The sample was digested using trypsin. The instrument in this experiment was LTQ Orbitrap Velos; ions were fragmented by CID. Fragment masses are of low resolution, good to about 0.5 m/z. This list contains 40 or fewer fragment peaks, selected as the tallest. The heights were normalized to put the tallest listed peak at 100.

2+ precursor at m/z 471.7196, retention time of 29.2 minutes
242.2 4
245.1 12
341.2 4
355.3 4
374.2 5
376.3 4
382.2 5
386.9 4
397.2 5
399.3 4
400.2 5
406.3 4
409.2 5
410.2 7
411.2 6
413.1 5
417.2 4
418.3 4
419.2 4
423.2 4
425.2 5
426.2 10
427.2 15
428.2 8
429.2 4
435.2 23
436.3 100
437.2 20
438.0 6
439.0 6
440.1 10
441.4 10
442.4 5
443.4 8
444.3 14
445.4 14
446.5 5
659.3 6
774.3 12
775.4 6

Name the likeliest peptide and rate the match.
APDGY(ph)IVK
Probability correct: 98%

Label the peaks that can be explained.
y7-H2O++ = 427.2, y7++ = 436.3, y5 = 659.3, y6 = 774.3, y6 iso1 = 775.4

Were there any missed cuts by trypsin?
Zero.

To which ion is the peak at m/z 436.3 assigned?
The identity of the m/z 436.3 peak is y7++: the last 7 residues (PDGYIVK), charge 2+.

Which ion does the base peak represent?
m/z 436.3 represents y7++, namely the last 7 residues (PDGYIVK), charge 2+.

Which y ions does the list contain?
y5, y6 and y7.